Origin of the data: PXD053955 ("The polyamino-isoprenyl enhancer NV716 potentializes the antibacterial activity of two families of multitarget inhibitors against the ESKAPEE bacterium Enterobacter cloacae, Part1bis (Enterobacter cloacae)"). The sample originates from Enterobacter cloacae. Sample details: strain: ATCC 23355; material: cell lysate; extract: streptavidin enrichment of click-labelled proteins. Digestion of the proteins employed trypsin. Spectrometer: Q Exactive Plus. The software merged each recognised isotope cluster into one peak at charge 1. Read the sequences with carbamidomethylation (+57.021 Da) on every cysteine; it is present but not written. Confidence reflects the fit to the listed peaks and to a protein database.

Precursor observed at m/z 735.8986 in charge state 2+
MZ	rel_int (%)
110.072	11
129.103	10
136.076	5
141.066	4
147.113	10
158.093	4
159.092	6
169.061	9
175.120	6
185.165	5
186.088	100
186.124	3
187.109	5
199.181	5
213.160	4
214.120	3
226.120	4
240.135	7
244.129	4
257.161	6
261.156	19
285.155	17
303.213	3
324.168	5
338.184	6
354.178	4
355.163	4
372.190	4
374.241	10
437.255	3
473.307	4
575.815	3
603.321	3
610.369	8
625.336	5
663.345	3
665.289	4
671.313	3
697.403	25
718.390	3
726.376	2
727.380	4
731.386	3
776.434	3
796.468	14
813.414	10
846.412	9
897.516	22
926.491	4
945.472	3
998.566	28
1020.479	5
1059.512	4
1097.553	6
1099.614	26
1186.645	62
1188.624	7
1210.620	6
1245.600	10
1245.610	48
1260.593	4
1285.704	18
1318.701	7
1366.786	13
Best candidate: ANVSTTTVSHVINK (0.99)
PTMs: none
Chemical formula: C62H107N19O22
Error: -0.8 ppm
Matched intensity: 69%
Ions assigned:
* 147.113 = y1
* 261.156 = y2
* 374.241 = y3
* 473.307 = y4
* 610.369 = y5
* 697.403 = y6
* 796.468 = y7
* 897.516 = y8
* 998.566 = y9
* 1099.614 = y10
* 1186.645 = y11
* 1285.704 = y12
* 186.088 = b2
* 285.155 = b3
* 372.190 = b4
* 1097.553 = b11
* 129.103 = y1-18
* 244.129 = y2-17
* 169.061 = b2-17
* 354.178 = b4-18
* 355.163 = b4-17
* 158.093 = a2
* 257.161 = a3
* 727.380 = precursor-17^2
* 185.165 = VI-28 internal
* 186.124 = NV-28 internal
* 187.109 = VS internal
* 213.160 = VI internal
* 214.120 = NV internal
* 324.168 = VSH internal
* 437.255 = SHVI internal
* 110.072 = immonium H